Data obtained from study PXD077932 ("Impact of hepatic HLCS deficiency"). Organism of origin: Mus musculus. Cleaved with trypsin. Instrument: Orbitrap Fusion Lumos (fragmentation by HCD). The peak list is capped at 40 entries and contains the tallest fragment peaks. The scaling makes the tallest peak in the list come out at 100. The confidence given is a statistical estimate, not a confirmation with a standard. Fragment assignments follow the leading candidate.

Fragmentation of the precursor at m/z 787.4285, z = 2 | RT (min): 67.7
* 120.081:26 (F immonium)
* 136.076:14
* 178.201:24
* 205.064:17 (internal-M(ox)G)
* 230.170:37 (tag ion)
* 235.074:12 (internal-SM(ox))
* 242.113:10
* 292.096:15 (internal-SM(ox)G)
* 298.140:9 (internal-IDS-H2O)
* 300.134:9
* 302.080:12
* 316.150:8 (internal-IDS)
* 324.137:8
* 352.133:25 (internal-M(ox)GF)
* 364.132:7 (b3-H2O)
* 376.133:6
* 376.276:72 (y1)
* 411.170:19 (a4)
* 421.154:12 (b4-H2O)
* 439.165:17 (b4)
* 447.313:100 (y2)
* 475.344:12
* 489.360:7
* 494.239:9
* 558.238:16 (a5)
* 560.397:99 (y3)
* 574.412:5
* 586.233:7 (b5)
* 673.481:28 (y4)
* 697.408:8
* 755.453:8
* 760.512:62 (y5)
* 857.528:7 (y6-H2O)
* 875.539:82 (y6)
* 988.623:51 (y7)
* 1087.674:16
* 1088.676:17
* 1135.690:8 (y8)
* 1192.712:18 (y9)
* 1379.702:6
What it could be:
1. FSM(ox)GFIDSIIAK(tmt) (confidence 0.99)
PTMs: oxidation on M3 and a TMT 6/10/11-plex tag on K12 | Calculated monoisotopic mass: 1572.8425 Da | Precursor mass error: -0.0 ppm | Explained intensity: 82% | Bonds covered: 9 of 11 | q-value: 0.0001 | Source protein: ATP-binding cassette sub-family D member 3 (Abcd3, P55096) | Position in protein: 311-322 | Measured neutral mass: 1572.842 Da